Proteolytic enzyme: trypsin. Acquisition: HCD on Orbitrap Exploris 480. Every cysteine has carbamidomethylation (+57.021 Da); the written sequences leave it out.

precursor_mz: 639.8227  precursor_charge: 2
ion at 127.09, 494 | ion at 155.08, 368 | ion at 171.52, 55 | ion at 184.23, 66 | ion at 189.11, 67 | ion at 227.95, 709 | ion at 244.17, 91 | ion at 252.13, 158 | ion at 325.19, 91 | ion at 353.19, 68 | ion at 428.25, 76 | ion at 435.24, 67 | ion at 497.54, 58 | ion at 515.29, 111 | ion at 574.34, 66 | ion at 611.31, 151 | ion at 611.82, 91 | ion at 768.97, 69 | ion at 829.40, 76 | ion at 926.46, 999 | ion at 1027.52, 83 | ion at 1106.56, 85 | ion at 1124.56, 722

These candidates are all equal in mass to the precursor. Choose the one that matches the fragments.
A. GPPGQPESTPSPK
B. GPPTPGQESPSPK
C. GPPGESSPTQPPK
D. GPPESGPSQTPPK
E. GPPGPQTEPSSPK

Option B, GPPTPGQESPSPK. Ion types: b and y; matched: 7 for A, 11 for B, 6 for C, 6 for D and 7 for E.

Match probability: 99%
Fragment assignments: a2+ at 127.09, b2+ at 155.08, y2+ at 244.17, b3+ at 252.13, a4+ at 325.19, b4+ at 353.19, y4+ at 428.25, y5+ at 515.29, y12++ at 611.31, y8+ at 829.40, y9+ at 926.46, y10+ at 1027.52, y11-H2O+ at 1106.56, y11+ at 1124.56